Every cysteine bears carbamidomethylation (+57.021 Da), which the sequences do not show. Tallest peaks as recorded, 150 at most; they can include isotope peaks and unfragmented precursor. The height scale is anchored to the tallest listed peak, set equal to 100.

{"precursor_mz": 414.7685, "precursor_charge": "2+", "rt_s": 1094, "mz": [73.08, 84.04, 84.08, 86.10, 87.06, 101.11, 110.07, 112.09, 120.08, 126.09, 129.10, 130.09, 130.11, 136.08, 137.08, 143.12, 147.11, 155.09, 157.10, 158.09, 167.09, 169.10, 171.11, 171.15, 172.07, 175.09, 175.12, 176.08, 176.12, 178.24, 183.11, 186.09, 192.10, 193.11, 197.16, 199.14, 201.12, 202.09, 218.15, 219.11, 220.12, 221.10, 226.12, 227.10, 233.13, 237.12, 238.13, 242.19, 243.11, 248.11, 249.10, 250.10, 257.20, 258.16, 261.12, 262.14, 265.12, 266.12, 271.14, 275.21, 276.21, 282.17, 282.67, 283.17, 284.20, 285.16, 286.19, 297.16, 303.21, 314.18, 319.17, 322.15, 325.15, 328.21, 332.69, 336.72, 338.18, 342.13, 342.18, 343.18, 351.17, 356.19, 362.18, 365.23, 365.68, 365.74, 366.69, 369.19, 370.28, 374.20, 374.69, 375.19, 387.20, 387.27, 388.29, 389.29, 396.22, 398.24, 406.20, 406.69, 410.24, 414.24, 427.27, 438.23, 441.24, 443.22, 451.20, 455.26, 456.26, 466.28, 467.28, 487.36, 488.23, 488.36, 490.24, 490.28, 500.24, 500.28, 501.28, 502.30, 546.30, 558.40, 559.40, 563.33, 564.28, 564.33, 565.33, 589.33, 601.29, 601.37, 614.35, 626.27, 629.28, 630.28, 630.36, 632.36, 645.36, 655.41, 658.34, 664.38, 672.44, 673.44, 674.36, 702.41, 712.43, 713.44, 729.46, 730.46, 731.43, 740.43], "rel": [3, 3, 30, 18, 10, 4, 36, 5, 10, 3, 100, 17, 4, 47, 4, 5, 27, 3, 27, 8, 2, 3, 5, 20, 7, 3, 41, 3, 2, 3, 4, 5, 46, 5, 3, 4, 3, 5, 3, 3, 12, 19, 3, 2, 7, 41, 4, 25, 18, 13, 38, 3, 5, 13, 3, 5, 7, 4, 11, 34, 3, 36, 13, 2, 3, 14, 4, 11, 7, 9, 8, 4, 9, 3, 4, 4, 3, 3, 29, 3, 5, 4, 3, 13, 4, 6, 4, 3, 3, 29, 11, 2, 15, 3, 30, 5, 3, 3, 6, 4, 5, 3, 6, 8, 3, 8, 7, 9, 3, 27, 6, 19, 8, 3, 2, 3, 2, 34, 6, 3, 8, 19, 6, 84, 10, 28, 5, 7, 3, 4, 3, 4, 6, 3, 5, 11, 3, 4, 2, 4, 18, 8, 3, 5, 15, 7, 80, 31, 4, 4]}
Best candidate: VGNAVLKK 99%
PTMs: none; Elemental formula: C37H69N11O10; Monoisotopic mass: 827.5229 Da; Error: -0.5 ppm; Matched intensity: 39%; Backbone bonds with an ion: 7 of 7; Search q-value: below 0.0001
Explained peaks: 84.08 imm(K-NH3), 86.10 imm(L/I), 87.06 imm(N), 101.11 imm(K), 129.10 a2, 130.09 y1-NH3, 130.11 a2 M+1, 147.11 y1, 157.10 b2, 243.11 int(GNA), 257.20 y2-H2O, 271.14 b3, 275.21 y2, 276.21 y2 M+1, 284.20 int(AVL), 285.16 int(NAV), 314.18 a4, 325.15 b4-NH3, 328.21 y6-NH3^2+, 336.72 y6^2+, 342.18 b4, 343.18 b4 M+1, 365.23 y7^2+, 365.74 y7^2+ M+1, 370.28 y3-H2O, 388.29 y3, 389.29 y3 M+1, 398.24 int(NAVL), 441.24 b5, 487.36 y4, 488.36 y4 M+1, 558.40 y5, 559.40 y5 M+1, 655.41 y6-NH3, 672.44 y6, 673.44 y6 M+1, 712.43 y7-NH3, 713.44 y7-NH3 M+1, 729.46 y7, 730.46 y7 M+1

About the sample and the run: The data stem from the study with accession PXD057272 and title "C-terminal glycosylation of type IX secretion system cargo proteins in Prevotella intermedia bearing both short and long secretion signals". The biological material was derived from Prevotella intermedia ATCC 25611 = DSM 20706. Conditions of this sample: strain: ATCC 25611; medium: brain-heart infusion and tryptic soy broth with hemin, vitamin K and cysteine; time: 24 h growth. Protease for the digest: trypsin. The experiment used Orbitrap Fusion Lumos as its mass spectrometer.